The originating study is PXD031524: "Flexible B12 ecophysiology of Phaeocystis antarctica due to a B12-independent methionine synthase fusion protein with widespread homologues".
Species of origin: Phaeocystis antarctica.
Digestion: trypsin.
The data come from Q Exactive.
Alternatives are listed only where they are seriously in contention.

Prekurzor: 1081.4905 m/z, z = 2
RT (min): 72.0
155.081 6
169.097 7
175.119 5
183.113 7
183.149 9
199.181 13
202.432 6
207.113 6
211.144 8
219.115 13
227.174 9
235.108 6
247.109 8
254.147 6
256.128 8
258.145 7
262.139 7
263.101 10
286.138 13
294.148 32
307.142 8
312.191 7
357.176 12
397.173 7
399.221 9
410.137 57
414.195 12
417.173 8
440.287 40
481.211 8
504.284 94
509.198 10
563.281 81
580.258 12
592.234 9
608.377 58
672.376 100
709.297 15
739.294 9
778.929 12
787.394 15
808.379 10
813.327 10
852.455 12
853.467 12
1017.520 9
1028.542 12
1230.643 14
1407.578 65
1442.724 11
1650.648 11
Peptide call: LLGDIENPEEDEVEC[Carbamidomethyl]LC[Carbamidomethyl]K [very high, 99%]
Elemental formula: C89H144N22O36S2; Calculated monoisotopic mass: 2160.9555 Da; Precursor error: +5.1 ppm; Bond coverage: 9 of 17; Source protein: MIF4G domain-containing protein (PANT1444_LOCUS5558, A0A7S0HFH4); Protein positions: 245-262; Taxon: Phaeocystis antarctica; Neutral mass: 2160.966 Da
Peak identities:
155.081 6 = ?
169.097 7 = ?
175.119 5 = ?
183.113 7 = ?
183.149 9 = ?
199.181 13 = a(2)
202.432 6 = ?
207.113 6 = ?
211.144 8 = ?
219.115 13 = ?
227.174 9 = b(2)
235.108 6 = ?
247.109 8 = ?
254.147 6 = ?
256.128 8 = ?
258.145 7 = ?
262.139 7 = ?
263.101 10 = ?
286.138 13 = ?
294.148 32 = ?
307.142 8 = y(2)
312.191 7 = ?
357.176 12 = ?
397.173 7 = ?
399.221 9 = b(4)
410.137 57 = ?
414.195 12 = ?
417.173 8 = ?
440.287 40 = ?
481.211 8 = ?
504.284 94 = ?
509.198 10 = ?
563.281 81 = ?
580.258 12 = y(4)
592.234 9 = ?
608.377 58 = ?
672.376 100 = ?
709.297 15 = y(5)
739.294 9 = ?
778.929 12 = ?
787.394 15 = ?
808.379 10 = y(6)
813.327 10 = ?
852.455 12 = b(8)
853.467 12 = ?
1017.520 9 = ?
1028.542 12 = ?
1230.643 14 = ?
1407.578 65 = y(11)
1442.724 11 = ?
1650.648 11 = y(13)